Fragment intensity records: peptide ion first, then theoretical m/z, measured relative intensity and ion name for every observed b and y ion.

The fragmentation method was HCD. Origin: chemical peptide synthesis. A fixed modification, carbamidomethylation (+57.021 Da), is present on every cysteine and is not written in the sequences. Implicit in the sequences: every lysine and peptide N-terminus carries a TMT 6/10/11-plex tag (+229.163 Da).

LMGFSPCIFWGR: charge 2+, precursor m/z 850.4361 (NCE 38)
[
1. 175.119	360 = y1
2. 232.140	150 = y2
3. 343.254	999 = b1
4. 418.220	150 = y3
5. 474.295	400 = b2
6. 511.747	30 = y8++
7. 531.316	290 = b3
8. 565.288	140 = y4
9. 678.372	420 = y5
10. 765.417	579 = b5
11. 838.403	30 = y6
12. 935.456	280 = y7
13. 1022.500	460 = b7
14. 1135.584	160 = b8
15. 1169.556	70 = y9
16. 1226.578	300 = y10
17. 1282.653	100 = b9
18. 1357.618	390 = y11
19. 1525.753	40 = b11
]

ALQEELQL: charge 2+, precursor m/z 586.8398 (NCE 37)
[
1. 132.102	60 = y1
2. 260.160	70 = y2
3. 301.207	120 = b1
4. 414.291	290 = b2
5. 542.350	360 = b3
6. 671.393	519 = b4
7. 800.435	999 = b5
8. 913.519	160 = b6
9. 1041.578	10 = b7
]

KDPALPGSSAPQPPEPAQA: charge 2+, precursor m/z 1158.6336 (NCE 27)
[
1. 218.114	20 = y2
2. 386.203	150 = y4
3. 587.428	30 = b1
4. 612.299	20 = y6
5. 691.906	40 = b10++
6. 702.455	190 = b2
7. 709.352	999 = y7
8. 804.461	160 = b12++
9. 852.988	30 = b13++
10. 870.545	20 = b4
11. 934.463	160 = y9
12. 966.036	180 = b15++
13. 983.629	210 = b5
14. 1005.500	20 = y10
15. 1050.080	30 = b17++
16. 1114.110	50 = b18++
17. 1224.735	10 = b8
18. 1311.767	20 = b9
19. 1333.638	50 = y14
20. 1382.804	130 = b10
21. 1607.916	170 = b12
]

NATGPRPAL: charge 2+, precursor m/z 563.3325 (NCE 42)
[
1. 132.102	20 = y1
2. 203.139	100 = y2
3. 300.192	689 = y3
4. 344.213	529 = b1
5. 391.730	30 = y8++
6. 413.740	829 = b6++
7. 415.250	500 = b2
8. 456.293	20 = y4
9. 462.267	80 = b7++
10. 497.785	70 = b8++
11. 516.298	679 = b3
12. 553.346	120 = y5
13. 573.319	999 = b4
14. 610.367	180 = y6
15. 670.372	130 = b5
16. 711.415	180 = y7
17. 782.452	310 = y8
]

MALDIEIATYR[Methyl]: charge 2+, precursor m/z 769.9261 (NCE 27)
[
1. 189.135	569 = y1
2. 352.198	100 = y2
3. 361.211	649 = b1
4. 432.248	270 = b2
5. 524.283	100 = y4
6. 545.332	410 = b3
7. 637.367	260 = y5
8. 660.359	999 = b4
9. 766.409	190 = y6
10. 773.443	150 = b5
11. 879.493	629 = y7
12. 902.485	360 = b6
13. 994.520	270 = y8
14. 1015.570	130 = b7
15. 1086.607	190 = b8
16. 1107.604	190 = y9
17. 1178.642	350 = y10
]

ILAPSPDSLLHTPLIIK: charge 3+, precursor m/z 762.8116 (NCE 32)
[
1. 343.254	100 = b1
2. 376.276	212 = y1
3. 406.794	12 = y5++
4. 456.338	50 = b2
5. 457.318	25 = y6++
6. 489.360	137 = y2
7. 525.847	62 = y7++
8. 527.375	150 = b3
9. 602.444	87 = y3
10. 682.447	37 = y10++
11. 687.403	350 = b11++
12. 711.460	112 = b5
13. 715.528	37 = y4
14. 737.927	549 = b12++
15. 812.581	999 = y5
16. 842.995	50 = b14++
17. 880.530	50 = y14++
18. 899.537	37 = b15++
19. 913.628	250 = y6
20. 923.540	100 = b7
21. 956.079	25 = b16++
22. 972.590	37 = y16++
23. 1010.572	75 = b8
24. 1050.687	87 = y7
25. 1123.656	137 = b9
26. 1236.740	350 = b10
]

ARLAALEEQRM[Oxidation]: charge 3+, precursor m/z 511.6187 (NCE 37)
[
1. 166.053	70 = y1
2. 229.158	200 = b2++
3. 285.700	20 = b3++
4. 301.207	40 = b1
5. 321.218	70 = b4++
6. 322.154	10 = y2
7. 356.737	130 = b5++
8. 413.279	210 = b6++
9. 450.213	80 = y3
10. 457.308	10 = b2
11. 477.800	699 = b7++
12. 542.322	999 = b8++
13. 570.393	10 = b3
14. 579.255	70 = y4
15. 606.351	579 = b9++
16. 708.298	90 = y5
17. 712.467	80 = b5
18. 821.382	40 = y6
19. 825.551	60 = b6
20. 892.419	20 = y7
21. 954.593	90 = b7
22. 1083.636	110 = b8
23. 1211.695	20 = b9
]

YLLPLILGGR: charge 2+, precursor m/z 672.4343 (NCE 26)
[
1. 175.119	160 = y1
2. 289.162	50 = y3
3. 393.234	559 = b1
4. 402.246	80 = y4
5. 506.318	509 = b2
6. 515.330	20 = y5
7. 619.402	999 = b3
8. 628.414	20 = y6
9. 725.467	969 = y7
10. 829.539	240 = b5
11. 838.551	420 = y8
12. 942.623	320 = b6
13. 951.635	500 = y9
14. 1055.707	180 = b7
15. 1112.728	30 = b8
16. 1169.750	90 = b9
]

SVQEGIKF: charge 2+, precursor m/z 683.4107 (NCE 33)
[
1. 317.202	649 = b1
2. 416.271	559 = b2
3. 523.344	529 = y2
4. 544.329	400 = b3
5. 600.871	999 = b7++
6. 636.428	100 = y3
7. 673.372	629 = b4
8. 693.450	699 = y4
9. 730.393	250 = b5
10. 822.492	300 = y5
11. 843.477	310 = b6
12. 950.551	250 = y6
13. 1049.619	180 = y7
]

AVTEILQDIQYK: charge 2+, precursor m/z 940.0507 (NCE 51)
[
1. 301.207	999 = b1
2. 376.276	160 = y1
3. 400.276	509 = b2
4. 501.323	380 = b3
5. 539.339	80 = y2
6. 630.366	609 = b4
7. 667.398	20 = y3
8. 743.450	100 = b5
9. 780.482	10 = y4
10. 856.534	20 = b6
11. 1099.620	20 = b8
]

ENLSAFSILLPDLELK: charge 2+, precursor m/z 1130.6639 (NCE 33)
[
1. 359.213	140 = b1
2. 376.276	350 = y1
3. 473.256	210 = b2
4. 489.360	280 = y2
5. 586.340	230 = b3
6. 618.402	110 = y3
7. 673.372	270 = b4
8. 731.486	400 = y4
9. 744.409	310 = b5
10. 846.513	40 = y5
11. 891.477	280 = b6
12. 943.566	999 = y6
13. 978.509	350 = b7
14. 1056.650	260 = y7
15. 1091.593	300 = b8
16. 1169.734	240 = y8
17. 1204.677	480 = b9
18. 1282.818	80 = y9
19. 1317.762	380 = b10
20. 1369.850	130 = y10
21. 1516.919	90 = y11
22. 1529.841	60 = b12
23. 1587.956	50 = y12
24. 1642.925	10 = b13
25. 1674.988	60 = y13
26. 1771.968	20 = b14
27. 1788.072	10 = y14
28. 1885.052	20 = b15
29. 1902.115	20 = y15
]

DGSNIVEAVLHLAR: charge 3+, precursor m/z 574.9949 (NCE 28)
[
1. 175.119	69 = y1
2. 246.156	69 = y2
3. 248.653	138 = y4++
4. 305.195	138 = y5++
5. 354.729	103 = y6++
6. 359.240	138 = y3
7. 390.248	172 = y7++
8. 454.769	172 = y8++
9. 496.299	551 = y4
10. 504.303	138 = y9++
11. 603.294	827 = b4
12. 609.383	586 = y5
13. 682.872	103 = b11++
14. 708.452	344 = y6
15. 716.378	999 = b5
16. 739.414	69 = b12++
17. 774.933	34 = b13++
18. 779.489	379 = y7
19. 815.446	207 = b6
20. 908.531	758 = y8
21. 944.489	103 = b7
22. 1007.600	172 = y9
23. 1015.526	172 = b8
24. 1114.594	69 = b9
25. 1227.678	34 = b10
]